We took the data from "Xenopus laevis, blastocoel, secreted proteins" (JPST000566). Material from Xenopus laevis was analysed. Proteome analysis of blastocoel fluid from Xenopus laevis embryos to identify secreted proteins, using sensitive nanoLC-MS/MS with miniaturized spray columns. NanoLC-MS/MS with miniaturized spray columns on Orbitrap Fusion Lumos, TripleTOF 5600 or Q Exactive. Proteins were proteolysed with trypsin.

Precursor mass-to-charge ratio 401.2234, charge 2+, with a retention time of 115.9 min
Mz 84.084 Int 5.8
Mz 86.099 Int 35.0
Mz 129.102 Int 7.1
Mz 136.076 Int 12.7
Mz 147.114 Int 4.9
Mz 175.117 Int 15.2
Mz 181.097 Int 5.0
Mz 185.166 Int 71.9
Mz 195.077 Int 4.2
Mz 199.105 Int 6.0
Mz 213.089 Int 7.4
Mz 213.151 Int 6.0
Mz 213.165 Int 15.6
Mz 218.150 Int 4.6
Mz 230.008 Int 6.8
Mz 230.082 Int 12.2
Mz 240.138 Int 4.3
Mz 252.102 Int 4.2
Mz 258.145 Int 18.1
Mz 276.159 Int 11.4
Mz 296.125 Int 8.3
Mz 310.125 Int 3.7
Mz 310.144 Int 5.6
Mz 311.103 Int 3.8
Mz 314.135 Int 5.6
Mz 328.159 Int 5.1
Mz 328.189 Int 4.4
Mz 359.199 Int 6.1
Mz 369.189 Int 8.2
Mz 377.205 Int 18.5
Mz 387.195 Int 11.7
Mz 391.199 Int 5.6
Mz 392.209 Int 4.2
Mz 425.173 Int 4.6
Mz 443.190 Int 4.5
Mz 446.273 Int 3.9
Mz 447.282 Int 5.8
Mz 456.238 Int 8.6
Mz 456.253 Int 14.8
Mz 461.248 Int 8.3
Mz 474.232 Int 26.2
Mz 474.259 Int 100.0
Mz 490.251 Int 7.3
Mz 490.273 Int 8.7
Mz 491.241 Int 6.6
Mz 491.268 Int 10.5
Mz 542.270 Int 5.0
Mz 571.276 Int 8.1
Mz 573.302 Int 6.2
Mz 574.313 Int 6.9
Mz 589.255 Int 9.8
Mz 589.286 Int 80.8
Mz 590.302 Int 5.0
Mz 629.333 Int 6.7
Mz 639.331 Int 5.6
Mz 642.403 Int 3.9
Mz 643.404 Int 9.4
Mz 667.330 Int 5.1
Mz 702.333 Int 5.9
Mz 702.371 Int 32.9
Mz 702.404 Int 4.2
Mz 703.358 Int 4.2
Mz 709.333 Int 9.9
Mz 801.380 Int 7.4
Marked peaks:
474.259 y4
589.286 y5
185.166 a2
702.371 y6
377.205 y3
258.145 y2-H2O
456.253 y4-H2O
276.159 y2
296.125 int(DPT-H2O)
571.276 y5-H2O
213.089 int(DP)
129.102 y1-H2O
359.199 y3-H2O
199.105 int(PT)
84.084 imm K-NH3
314.135 int(DPT)
181.097 int(PT-H2O)
147.114 y1
328.189 b3
Putative peptide: VIDPTEK
Match probability: 99%
Alternative assignments: none close
Mods: none
Elemental formula: C35H60N8O13
Calculated mass: 800.4280 Da
Precursor error: +5.3 ppm
Backbone bonds with an ion: 6 of 6
From protein: Thyroxine-binding globulin (serpina3.L, A0A1L8F9L8)
Residues: 407-413
Measured neutral mass: 800.432 Da
Residues the ladder does not order: none